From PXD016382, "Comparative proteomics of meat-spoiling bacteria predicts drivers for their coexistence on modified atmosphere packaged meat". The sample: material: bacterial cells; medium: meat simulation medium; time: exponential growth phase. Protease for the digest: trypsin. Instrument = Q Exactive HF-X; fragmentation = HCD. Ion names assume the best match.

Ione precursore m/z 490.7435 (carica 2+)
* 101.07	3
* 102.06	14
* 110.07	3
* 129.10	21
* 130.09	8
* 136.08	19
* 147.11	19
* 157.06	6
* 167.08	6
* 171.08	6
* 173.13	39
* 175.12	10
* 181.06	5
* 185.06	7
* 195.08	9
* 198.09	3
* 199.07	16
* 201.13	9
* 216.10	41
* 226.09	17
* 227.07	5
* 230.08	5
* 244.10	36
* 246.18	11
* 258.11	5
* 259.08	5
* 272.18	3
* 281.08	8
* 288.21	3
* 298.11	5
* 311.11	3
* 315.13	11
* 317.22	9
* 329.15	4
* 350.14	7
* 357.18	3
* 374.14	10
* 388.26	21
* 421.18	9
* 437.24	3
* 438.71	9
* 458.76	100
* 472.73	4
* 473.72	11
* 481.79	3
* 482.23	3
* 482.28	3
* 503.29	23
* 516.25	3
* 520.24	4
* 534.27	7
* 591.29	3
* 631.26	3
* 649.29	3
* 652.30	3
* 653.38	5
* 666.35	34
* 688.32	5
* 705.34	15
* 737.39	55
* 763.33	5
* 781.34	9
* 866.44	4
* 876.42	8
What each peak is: y1 147.11, y2 246.18, y3 317.22, y4 388.26, y5 503.29, y6 666.35, y7 737.39, y8 866.44, b2 244.10, b3 315.13, y1-H2O 129.10, y1-NH3 130.09, b2-H2O 226.09, b2-NH3 227.07, b3-NH3 298.11, a2 216.10, p-NH3 2+ 482.23, internal-DAA 258.11, internal-AYD 350.14, internal-DAAV 357.18, internal-AYDA 421.18, immonium E 102.06, immonium Y 136.08
Peptide matches:
1) NEAYDAAVK, probability 99%
Modified residues: none | Bonds covered: 8 of 8 | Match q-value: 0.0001 | Source protein: Peptide ABC transporter substrate-binding protein (KIJ07_01280, A0ABS7V131) | Precursor neutral mass: 979.472 Da